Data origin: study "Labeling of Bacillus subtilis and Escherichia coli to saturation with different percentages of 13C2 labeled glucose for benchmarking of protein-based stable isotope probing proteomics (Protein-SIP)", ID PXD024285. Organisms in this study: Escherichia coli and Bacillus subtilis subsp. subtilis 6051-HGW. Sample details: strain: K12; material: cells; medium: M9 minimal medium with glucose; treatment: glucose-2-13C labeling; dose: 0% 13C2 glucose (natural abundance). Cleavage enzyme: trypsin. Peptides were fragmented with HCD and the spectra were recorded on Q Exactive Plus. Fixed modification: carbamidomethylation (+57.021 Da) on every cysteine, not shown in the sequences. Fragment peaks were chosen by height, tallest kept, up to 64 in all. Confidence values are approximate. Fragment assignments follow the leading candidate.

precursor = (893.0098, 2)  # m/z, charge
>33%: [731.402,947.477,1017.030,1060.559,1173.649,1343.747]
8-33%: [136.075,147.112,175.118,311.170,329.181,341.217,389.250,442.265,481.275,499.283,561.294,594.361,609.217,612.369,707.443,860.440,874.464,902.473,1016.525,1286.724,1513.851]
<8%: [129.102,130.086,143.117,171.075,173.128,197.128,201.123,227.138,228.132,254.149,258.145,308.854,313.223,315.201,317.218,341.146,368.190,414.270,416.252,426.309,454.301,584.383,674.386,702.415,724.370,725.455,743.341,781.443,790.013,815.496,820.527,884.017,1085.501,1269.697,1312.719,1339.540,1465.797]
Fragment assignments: int(LS-CO) 173.128 | y1 175.118 | int(LS) 201.123 | int(GLG) 228.132 | b3-H2O 254.149 | b4-H2O 311.170 | b4 329.181 | int(IGLG) 341.217 | y3 389.250 | a5 414.270 | b5 442.265 | b6-H2O 481.275 | b6 499.283 | y5 561.294 | b7-H2O 594.361 | b7 612.369 | y6 674.386 | b8-H2O 707.443 | b8 725.455 | y7 731.402 | b9-H2O 820.527 | y8 860.440 | y9 947.477 | y10 1060.559 | y11 1173.649 | y12-NH3 1269.697 | y12 1286.724 | y13 1343.747 | y15 1513.851
Assignment: SAIGLGLLLSEGIGDTLR, secure, 99%
Molecular formula: C78H137N21O26
Error: +0.4 ppm
Explained intensity: 74%
Bond coverage: 13 of 17
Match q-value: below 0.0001
From protein: 4-hydroxy-3-methylbut-2-en-1-yl diphosphate synthase (flavodoxin) (ispG, P62622)
Protein positions: 220-237
Species: Escherichia coli
Neutral mass: 1784.005 Da
Order not fixed by the main ion series: S1-I3, G14-D15, T16-L17